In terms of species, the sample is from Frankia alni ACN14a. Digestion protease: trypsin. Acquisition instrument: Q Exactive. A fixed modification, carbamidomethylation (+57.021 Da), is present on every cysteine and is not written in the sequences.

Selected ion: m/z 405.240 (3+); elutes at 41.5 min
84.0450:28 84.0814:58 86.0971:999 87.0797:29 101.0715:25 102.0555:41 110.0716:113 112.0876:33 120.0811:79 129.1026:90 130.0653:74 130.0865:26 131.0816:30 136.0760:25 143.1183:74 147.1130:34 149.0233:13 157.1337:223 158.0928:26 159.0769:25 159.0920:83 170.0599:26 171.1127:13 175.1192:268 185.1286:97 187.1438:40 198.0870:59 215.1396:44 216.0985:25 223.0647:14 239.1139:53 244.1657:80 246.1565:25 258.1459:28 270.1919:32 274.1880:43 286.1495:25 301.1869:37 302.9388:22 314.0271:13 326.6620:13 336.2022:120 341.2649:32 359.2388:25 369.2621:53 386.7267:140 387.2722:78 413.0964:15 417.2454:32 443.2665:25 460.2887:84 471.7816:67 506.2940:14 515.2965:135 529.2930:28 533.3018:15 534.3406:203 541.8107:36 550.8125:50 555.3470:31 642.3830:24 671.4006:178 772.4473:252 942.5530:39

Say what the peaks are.
- y1, 175.1192
- y2, 274.1880
- y3, 387.2722
- y4, 534.3406
- y5, 671.4006
- y5++, 336.2022
- y6, 772.4473
- y6++, 386.7267
- y7++, 443.2665
- y8, 942.5530
- y8++, 471.7816
- y9++, 515.2965
- y10++, 550.8125
- b2, 185.1286
- y1-NH3, 158.0928
- y3-H2O, 369.2621
- y9-H2O++, 506.2940
- y10-H2O++, 541.8107
- a2, 157.1337
- a3, 244.1657
- int. AS-CO, 131.0816
- int. GI-CO, 143.1183
- int. AS, 159.0769
- int. GI, 171.1127
- int. IT-CO, 187.1438
- int. ASG-H2O, 198.0870
- int. IT, 215.1396
- int. ASG, 216.0985
- int. TH, 239.1139
- int. SGI, 258.1459
- imm L/I, 86.0971
- imm H, 110.0716
- imm R-NH3, 112.0876
- imm F, 120.0811

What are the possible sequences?
IASGITHFLVR [99%]

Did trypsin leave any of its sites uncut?
No site was missed.

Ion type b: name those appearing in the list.
b2.

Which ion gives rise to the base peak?
It is imm L/I at m/z 86.0971: the immonium ion of leucine or isoleucine.

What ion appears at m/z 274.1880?
The signal at m/z 274.1880 corresponds to y2, namely the last 2 residues (VR), charge 1+.